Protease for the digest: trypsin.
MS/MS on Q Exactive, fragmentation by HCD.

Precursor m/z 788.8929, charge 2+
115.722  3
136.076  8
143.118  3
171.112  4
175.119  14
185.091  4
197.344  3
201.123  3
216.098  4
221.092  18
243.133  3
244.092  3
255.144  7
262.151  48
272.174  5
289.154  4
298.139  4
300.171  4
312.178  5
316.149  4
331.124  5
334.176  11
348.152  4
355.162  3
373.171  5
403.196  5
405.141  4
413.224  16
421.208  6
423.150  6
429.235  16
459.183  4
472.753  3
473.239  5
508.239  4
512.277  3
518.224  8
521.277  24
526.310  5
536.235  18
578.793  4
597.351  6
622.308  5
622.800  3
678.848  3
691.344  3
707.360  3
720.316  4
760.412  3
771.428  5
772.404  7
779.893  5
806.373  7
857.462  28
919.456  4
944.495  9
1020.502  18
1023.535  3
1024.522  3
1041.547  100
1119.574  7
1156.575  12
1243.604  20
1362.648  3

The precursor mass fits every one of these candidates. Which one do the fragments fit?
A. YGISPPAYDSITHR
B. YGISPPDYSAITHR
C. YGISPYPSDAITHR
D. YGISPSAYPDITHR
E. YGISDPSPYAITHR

Choose E, YGISDPSPYAITHR.

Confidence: near certain, 99%
Ions assigned:
| m/z | ion |
|---|---|
| 136.076 | Y immonium |
| 143.118 | internal GI-CO |
| 171.112 | internal GI |
| 175.119 | y1 |
| 185.091 | internal PS |
| 201.123 | internal IS |
| 221.092 | b2 |
| 298.139 | internal ISD-H2O |
| 312.178 | y2 |
| 316.149 | internal ISD |
| 334.176 | b3 |
| 373.171 | internal GISD |
| 403.196 | b4-H2O |
| 413.224 | y3 |
| 421.208 | b4 |
| 429.235 | y7 2+ |
| 472.753 | y8 2+ |
| 508.239 | a5 |
| 512.277 | y9-H2O 2+ |
| 518.224 | b5-H2O |
| 521.277 | y9 2+ |
| 526.310 | y4 |
| 536.235 | b5 |
| 578.793 | y10 2+ |
| 597.351 | y5 |
| 622.308 | y11 2+ |
| 678.848 | y12 2+ |
| 707.360 | y13 2+ |
| 720.316 | b7 |
| 760.412 | y6 |
| 779.893 | prec-H2O 2+ |
| 857.462 | y7 |
| 944.495 | y8 |
| 1023.535 | y9-H2O |
| 1024.522 | y9-NH3 |
| 1041.547 | y9 |
| 1156.575 | y10 |
| 1243.604 | y11 |